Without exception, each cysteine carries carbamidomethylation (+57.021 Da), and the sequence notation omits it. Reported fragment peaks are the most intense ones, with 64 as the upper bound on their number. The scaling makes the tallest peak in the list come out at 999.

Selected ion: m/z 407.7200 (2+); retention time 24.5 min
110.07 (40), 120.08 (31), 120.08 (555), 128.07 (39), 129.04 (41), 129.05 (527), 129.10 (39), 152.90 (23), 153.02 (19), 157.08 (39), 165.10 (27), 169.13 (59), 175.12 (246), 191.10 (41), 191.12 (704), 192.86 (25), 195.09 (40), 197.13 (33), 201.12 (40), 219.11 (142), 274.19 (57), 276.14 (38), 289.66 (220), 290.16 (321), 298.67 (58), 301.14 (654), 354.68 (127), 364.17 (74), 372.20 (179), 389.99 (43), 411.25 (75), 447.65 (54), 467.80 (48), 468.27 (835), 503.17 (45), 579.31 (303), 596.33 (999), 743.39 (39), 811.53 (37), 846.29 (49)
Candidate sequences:
- AFQGHVR, good
Modified residues: none
Chemical formula: C36H55N13O9
Calculated mass: 813.4246 Da
From protein: Zinc finger protein 556 (ZNF556, Q9HAH1)
Location: 439-445
Fragment annotation: y(1) = 175.12, y(2) = 274.19, y(3) = 411.25, y(4) = 468.27, y(5) = 596.33, y(5) 2+ = 298.67, y(6) = 743.39, y(6) 2+ = 372.20, b(2) = 219.11, y(5)-NH3 = 579.31, y(5)-NH3 2+ = 290.16, a(2) = 191.12, internal GH = 195.09, internal FQ = 276.14, imm. H = 110.07, imm. F = 120.08

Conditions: Sample organism: Homo sapiens. Proteins were subjected to digestion with trypsin. The technique used to fragment the peptides was HCD.